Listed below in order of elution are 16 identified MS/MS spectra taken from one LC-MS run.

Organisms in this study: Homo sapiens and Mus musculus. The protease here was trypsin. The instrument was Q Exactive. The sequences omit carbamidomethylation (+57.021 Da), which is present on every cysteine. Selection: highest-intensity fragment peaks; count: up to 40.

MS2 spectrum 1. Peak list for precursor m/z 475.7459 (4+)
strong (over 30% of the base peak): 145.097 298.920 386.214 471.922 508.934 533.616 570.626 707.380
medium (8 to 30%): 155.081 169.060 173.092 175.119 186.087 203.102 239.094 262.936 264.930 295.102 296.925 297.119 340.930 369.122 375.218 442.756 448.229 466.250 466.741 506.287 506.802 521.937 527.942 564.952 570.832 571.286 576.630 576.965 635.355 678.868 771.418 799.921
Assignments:
  175.119 y1 +R
  771.418 y7
  386.214 y7^2
  442.756 y8^2 +I
  506.802 y9^2 +K
  570.832 y10^2 +Q
  635.355 y11^2 +E
  678.868 y12^2 +S
  707.380 y13^2 +G
  471.922 y13^3
  799.921 y15^2 +GQ
  533.616 y15^3
  576.630 y16^3 +E
  173.092 b2 +AT
  155.081 b2-H2O
  145.097 a2
  186.087 int(GQ)
  576.965 y16^3+i
Proposed peptide: ATEGQGSEQKIPGATNRR
Certainty: 99%
Modifications: none
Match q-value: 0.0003
Order taken from the database: A1-T2, G4-Q5, P12-R17

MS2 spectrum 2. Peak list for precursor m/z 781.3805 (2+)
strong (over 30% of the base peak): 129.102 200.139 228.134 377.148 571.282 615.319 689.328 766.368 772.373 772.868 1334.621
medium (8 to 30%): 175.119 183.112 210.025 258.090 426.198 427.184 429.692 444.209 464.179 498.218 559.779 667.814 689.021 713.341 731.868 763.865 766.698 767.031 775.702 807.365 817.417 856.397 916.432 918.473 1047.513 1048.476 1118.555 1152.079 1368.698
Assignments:
  377.148 y3 +PCT
  464.179 y4 +S
  689.328 y6 +PK
  817.417 y7 +K
  918.473 y8 +T
  1047.513 y9 +E
  1118.555 y10 +A
  559.779 y10^2
  1334.621 y12 +TD
  667.814 y12^2
  228.134 b2 +QV
  444.209 b4 +TD
  426.198 b4-H2O
  427.184 b4-NH3
  498.218 b5-NH3
  856.397 b8-NH3
  713.341 b13-NH3^2
  200.139 a2
  772.373 precursor-H2O^2
  772.868 precursor-NH3^2
  258.090 int(PC)
Proposed peptide: QVTDAETKPKSPCT
Certainty: 99%
Modifications: only the fixed ones
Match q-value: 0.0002
Order taken from the database: Q1-V2, T3-D4, P9-K10, P12-T14

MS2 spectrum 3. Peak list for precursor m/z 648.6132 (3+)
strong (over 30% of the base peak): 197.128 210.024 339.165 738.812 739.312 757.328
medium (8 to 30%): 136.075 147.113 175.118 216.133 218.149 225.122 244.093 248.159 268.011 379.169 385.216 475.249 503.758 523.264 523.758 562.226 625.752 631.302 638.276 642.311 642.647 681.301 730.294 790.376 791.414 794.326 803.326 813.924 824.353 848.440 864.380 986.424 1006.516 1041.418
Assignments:
  147.113 y1 +K
  248.159 y2 +T
  385.216 y3 +H
  757.328 y6 +PCD
  379.169 y6^2
  986.424 y8 +TQ
  681.301 y11^2 +CSK
  738.812 y12^2 +D
  803.326 y13^2 +E
  225.122 b2 +(-17.03)-QL
  339.165 b3 +N
  739.312 y6-H2O
  730.294 y12-NH3^2
  794.326 y13-H2O^2
  1041.418 b9-H2O
  197.128 a2
  216.133 int(SK)
  244.093 int(NE)
Proposed peptide: (-17.03)-QLNEDCSKTQPCDHTK
Certainty: 99%
Modifications: cyclisation to pyroglutamate on the N-terminus
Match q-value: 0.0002
Order taken from the database: Q1-L2, C6-K8, T9-Q10, P11-D13
Apparently also in the isolation window: MGQKEYSIGTGSTKQEAK/3 at m/z 648.32, with y2 218.149, y4 475.249, b7 824.353, y8 848.440, y10 1006.516

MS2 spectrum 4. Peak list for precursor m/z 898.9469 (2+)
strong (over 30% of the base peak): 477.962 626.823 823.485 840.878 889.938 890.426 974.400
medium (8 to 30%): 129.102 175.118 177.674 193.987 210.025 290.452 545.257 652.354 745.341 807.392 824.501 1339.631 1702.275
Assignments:
  175.118 y1 +R
  823.485 y7
  626.823 y12^2
  545.257 b5
  745.341 b7 +AE
  974.400 b10 +GGD
  889.938 precursor-H2O^2
  890.426 precursor-NH3^2
Proposed peptide: KATEDAEGGDGPRLPQR
Certainty: 90%
Modifications: none
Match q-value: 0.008
Order taken from the database: K1-D5, A6-E7, G8-D10, G11-Q16

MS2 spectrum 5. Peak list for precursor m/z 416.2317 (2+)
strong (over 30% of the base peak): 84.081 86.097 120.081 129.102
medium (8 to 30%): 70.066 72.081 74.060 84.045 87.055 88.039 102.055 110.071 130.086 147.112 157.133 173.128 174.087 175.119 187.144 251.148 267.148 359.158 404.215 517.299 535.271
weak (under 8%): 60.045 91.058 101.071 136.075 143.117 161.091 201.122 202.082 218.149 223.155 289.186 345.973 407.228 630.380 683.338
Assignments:
  147.112 y1 +K
  218.149 y2 +A
  289.186 y3 +A
  404.215 y4 +D
  517.299 y5 +I
  630.380 y6 +I
  202.082 b2 +NS
  129.102 y1-H2O
  130.086 y1-NH3
  201.122 y2-NH3
  87.055 a1
  174.087 a2
  407.228 precursor-H2O^2
  60.045 immonium S
  84.081 immonium K-NH3
  86.097 immonium L/I
  88.039 immonium D
Proposed peptide: NSIIDAAK
Certainty: 99%
Modifications: none
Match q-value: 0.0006
Order taken from the database: N1-S2

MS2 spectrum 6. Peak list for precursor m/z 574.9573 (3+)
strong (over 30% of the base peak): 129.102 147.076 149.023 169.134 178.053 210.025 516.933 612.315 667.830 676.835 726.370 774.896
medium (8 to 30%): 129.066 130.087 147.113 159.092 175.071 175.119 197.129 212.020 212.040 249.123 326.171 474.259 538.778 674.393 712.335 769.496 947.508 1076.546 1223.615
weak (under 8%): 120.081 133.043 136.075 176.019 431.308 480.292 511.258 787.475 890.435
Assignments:
  175.119 y1 +R
  431.308 y3 +KK
  674.393 y5 +NE
  787.475 y6 +I
  947.508 y7 +C
  474.259 y7^2
  1076.546 y8 +E
  538.778 y8^2
  1223.615 y9 +F
  612.315 y9^2
  676.835 y10^2 +E
  726.370 y11^2 +V
  774.896 y12^2 +P
  516.933 y12^3
  175.071 b2 +SS
  667.830 y10-H2O^2
  147.076 a2
  169.134 int(PV-CO)
  197.129 int(PV)
  326.171 int(PVE)
  120.081 immonium F
  133.043 immonium C(cam)
Proposed peptide: SSPVEFECINEKKR
Certainty: 90%
Modifications: only the fixed ones
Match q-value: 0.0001
Order taken from the database: N10-E11

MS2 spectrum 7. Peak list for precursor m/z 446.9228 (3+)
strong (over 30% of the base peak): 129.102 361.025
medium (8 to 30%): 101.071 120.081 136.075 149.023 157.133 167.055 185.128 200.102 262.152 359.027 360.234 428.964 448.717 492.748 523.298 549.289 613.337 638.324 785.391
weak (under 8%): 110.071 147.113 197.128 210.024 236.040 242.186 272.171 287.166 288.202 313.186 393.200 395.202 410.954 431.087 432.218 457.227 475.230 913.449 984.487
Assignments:
  147.113 y1 +K
  360.234 y3 +GR
  523.298 y4 +Y
  262.152 y4^2
  638.324 y5 +D
  785.391 y6 +F
  393.200 y6^2
  913.449 y7 +Q
  457.227 y7^2
  984.487 y8 +A
  492.748 y8^2
  549.289 y9^2 +L
  613.337 y10^2 +K
  242.186 b2 +LK
  129.102 y1-H2O
  448.717 y7-NH3^2
  157.133 int(LA-CO)
  185.128 int(LA)
  200.102 int(AQ)
  313.186 int(LAQ)
  101.071 immonium Q
  120.081 immonium F
  136.075 immonium Y
Proposed peptide: LKLAQFDYGRK
Certainty: 99%
Modifications: none
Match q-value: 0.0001
Order taken from the database: G9-R10

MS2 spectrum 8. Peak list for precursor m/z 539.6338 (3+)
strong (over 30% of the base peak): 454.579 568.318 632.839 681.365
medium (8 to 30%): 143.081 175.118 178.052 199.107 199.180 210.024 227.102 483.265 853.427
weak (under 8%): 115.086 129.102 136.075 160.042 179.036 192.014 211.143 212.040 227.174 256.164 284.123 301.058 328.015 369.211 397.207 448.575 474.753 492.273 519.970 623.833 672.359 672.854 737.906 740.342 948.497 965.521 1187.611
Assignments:
  175.118 y1 +R
  965.521 y8
  483.265 y8^2
  568.318 y10^2 +GL
  632.839 y11^2 +E
  681.365 y12^2 +P
  454.579 y12^3
  737.906 y13^2 +L
  492.273 y13^3
  143.081 b2 +AA
  256.164 b3 +L
  948.497 y8-NH3
  474.753 y8-NH3^2
  623.833 y11-H2O^2
  672.359 y12-H2O^2
  672.854 y12-NH3^2
  115.086 a2
  199.107 int(PE-CO)
  211.143 int(LP)
  227.102 int(PE)
  284.123 int(PEG)
  397.207 int(LPEG)
Proposed peptide: AALPEGLPEASRLHR
Certainty: 90%
Modifications: none
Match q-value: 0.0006
Order taken from the database: G6-L7, P8-H14

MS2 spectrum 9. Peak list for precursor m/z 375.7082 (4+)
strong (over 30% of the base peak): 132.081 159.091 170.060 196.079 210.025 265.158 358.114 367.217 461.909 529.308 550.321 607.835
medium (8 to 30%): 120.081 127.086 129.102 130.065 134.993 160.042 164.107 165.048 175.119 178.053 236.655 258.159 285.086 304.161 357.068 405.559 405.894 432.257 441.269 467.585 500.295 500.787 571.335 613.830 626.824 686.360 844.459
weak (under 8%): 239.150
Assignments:
  175.119 y1 +R
  304.161 y2 +E
  432.257 y3 +K
  529.308 y4 +P
  265.158 y4^2
  844.459 y7 +PFA
  500.787 y8^2 +R
  550.321 y9^2 +V
  367.217 y9^3
  607.835 y10^2 +D
  405.559 y10^3
  467.585 y11^3 +W
  258.159 a2
  500.295 int(VRPF)
  120.081 immonium F
  159.091 immonium W
  405.894 y10^3+i
Proposed peptide: VWDVRPFAPKER
Certainty: 99%
Modifications: none
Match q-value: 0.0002
Order taken from the database: P6-A8

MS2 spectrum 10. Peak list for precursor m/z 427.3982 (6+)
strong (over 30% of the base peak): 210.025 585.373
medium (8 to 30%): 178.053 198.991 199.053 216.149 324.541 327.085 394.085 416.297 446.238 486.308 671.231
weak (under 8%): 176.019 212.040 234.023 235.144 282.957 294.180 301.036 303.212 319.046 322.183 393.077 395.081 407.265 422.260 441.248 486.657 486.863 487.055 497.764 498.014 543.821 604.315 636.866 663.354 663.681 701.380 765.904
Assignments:
  303.212 y2 +RK
  416.297 y3 +I
  486.308 y8^2
  324.541 y8^3
  543.821 y9^2 +D
  636.866 y10^2 +W
  701.380 y11^2 +E
  765.904 y12^2 +E
  663.354 y16^3
Proposed peptide: IQAMKPMTKEEWDARQSIIRK
Certainty: 90%
Modifications: none
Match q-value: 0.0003
Order taken from the database: I1-K5, P6-K9, A14-I18, R20-K21

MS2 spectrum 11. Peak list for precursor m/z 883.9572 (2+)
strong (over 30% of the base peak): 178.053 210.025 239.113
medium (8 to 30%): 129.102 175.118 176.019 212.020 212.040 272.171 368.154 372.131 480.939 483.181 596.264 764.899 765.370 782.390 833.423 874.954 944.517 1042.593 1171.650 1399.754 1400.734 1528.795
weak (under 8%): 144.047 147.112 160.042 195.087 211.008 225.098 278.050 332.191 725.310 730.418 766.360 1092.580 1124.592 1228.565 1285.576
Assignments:
  147.112 y1 +K
  332.191 y3 +QG
  730.418 y6 +REI
  1042.593 y9 +AQI
  1171.650 y10 +E
  1399.754 y12 +DI
  1528.795 y13 +E
  764.899 y13^2
  833.423 y14^2 +H
  239.113 b2 +TH
  368.154 b3 +E
  483.181 b4 +D
  596.264 b5 +I
  725.310 b6 +E
  782.390 b13^2
  129.102 y1-H2O
  874.954 precursor-H2O^2
Proposed peptide: THEDIEAQIREIQGK
Certainty: 99%
Modifications: none
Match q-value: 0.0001
Order taken from the database: A7-I9, R10-I12

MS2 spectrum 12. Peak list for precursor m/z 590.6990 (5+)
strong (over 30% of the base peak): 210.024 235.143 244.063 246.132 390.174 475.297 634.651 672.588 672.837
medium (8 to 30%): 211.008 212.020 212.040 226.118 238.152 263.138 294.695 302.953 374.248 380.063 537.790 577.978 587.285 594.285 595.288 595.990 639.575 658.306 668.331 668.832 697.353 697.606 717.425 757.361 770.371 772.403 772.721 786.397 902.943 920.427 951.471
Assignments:
  374.248 y3 +AKR
  475.297 y4 +T
  238.152 y4^2
  294.695 y5^2 +I
  717.425 y6 +E
  537.790 y9^2 +ELD
  902.943 y15^2
  951.471 y16^2 +P
  634.651 y16^3
  772.403 y20^3
  263.138 b2 +YV
  920.427 b8
  786.397 y13-NH3^2
  235.143 a2
  587.285 precursor-NH3^5
Proposed peptide: YVDEKDVAKPSEEEQKELDEITAKR
Certainty: 90%
Modifications: none
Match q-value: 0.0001
Order taken from the database: Y1-V2, D3-K5, D6-A8, S11-K16, E17-D19, A23-R25

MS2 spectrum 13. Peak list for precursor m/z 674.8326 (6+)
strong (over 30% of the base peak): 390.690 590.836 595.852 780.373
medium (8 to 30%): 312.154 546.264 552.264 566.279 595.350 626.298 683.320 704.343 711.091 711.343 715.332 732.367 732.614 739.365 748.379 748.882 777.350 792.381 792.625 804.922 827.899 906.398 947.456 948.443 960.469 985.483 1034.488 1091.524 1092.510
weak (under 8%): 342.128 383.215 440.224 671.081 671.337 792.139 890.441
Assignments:
  383.215 y3 +HAR
  626.298 y5 +NE
  683.320 y6 +G
  780.373 y7 +P
  390.690 y7^2
  440.224 y8^2 +V
  1091.524 y10 +PD
  546.264 y10^2
  777.350 b6
  906.398 b7 +E
  1034.488 b8 +K
  566.279 b9^2 +P
  748.379 b13^2
  804.922 b14^2 +I
  947.456 b24^3
  312.154 int(PDV)
  342.128 int(PED)
  748.882 b13^2+i
Proposed peptide: HLESFYEKPPPGLIKEDETKPEDCIPDVPGNEHAR
Certainty: 90%
Modifications: only the fixed ones
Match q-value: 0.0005
Order taken from the database: H1-Y6, P10-L13, K15-C24, P26-D27, N31-E32, H33-R35

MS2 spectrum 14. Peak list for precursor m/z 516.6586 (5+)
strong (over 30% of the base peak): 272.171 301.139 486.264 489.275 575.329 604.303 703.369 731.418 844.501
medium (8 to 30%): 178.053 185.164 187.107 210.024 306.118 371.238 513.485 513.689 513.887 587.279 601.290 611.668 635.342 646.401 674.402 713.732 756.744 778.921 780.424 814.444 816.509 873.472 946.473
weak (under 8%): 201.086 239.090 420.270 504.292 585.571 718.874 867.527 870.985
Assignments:
  272.171 y2 +PR
  371.238 y3 +V
  486.264 y4 +D
  601.290 y5 +D
  867.527 b8
  946.473 b16^2
Proposed peptide: KKLPVDSVFNKFEDEDSDDVPR
Certainty: 90%
Modifications: none
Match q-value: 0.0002
Order taken from the database: K1-V8, F9-D16, P21-R22
Apparently also in the isolation window: SRFLAVGLVDNTVR/3 at m/z 516.30, with y4 489.275, b4 504.292, b5 575.329, y5 604.303, y6 703.369, b7 731.418, b8 844.501, y8 873.472

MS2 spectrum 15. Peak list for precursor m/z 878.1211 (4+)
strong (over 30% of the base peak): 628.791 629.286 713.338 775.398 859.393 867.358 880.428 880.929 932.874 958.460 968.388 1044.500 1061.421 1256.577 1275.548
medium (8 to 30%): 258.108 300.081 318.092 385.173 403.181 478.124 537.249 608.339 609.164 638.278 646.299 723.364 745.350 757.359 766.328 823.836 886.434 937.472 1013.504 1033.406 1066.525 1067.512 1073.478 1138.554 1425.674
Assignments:
  646.299 y5
  1044.500 y9
  1256.577 y11 +PD
  628.791 y11^2
  766.328 y13^2 +CD
  823.836 y14^2 +D
  867.358 y15^2 +S
  932.874 y16^2 +M
  968.388 y17^2 +A
  1061.421 y19^2 +GE
  745.350 b6
  859.393 b8 +GG
  958.460 b9 +V
  1073.478 b10 +D
  537.249 b10^2
  1275.548 b12 +SD
  638.278 b12^2
  258.108 int(GEA)
  300.081 int(DSD-H2O)
  318.092 int(DSD)
  478.124 int(SDCD)
Proposed peptide: IEHTYTGGVDSDLGEAMSDCDPDGPLMCHTTK
Certainty: 90%
Modifications: only the fixed ones
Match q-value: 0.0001
Order taken from the database: I1-T6, S11-D12, G14-E15, C20-D21, P22-D23, G24-M27, C28-K32

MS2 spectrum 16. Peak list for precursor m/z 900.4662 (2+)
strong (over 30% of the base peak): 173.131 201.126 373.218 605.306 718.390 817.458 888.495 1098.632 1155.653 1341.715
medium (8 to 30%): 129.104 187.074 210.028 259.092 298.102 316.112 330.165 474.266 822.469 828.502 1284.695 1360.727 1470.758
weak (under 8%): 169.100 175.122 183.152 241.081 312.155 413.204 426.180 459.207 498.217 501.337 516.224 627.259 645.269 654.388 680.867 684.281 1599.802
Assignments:
  373.218 y3 +PTR
  474.266 y4 +T
  605.306 y5 +M
  718.390 y6 +I
  817.458 y7 +V
  888.495 y8 +A
  1098.632 y10 +PI
  1155.653 y11 +G
  1284.695 y12 +E
  1341.715 y13 +G
  1470.758 y14 +E
  1599.802 y15 +E
  330.165 b3 +SLE
  459.207 b4 +E
  516.224 b5 +G
  645.269 b6 +E
  312.155 b3-H2O
  498.217 b5-H2O
  627.259 b6-H2O
  684.281 b7-H2O
  241.081 int(EE-H2O)
  259.092 int(EE)
  298.102 int(EEG-H2O)
  316.112 int(EEG)
Proposed peptide: SLEEGEGPIAVIMTPTR
Certainty: 99%
Modifications: none
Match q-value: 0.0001
Order taken from the database: S1-L2, P8-I9, P15-R17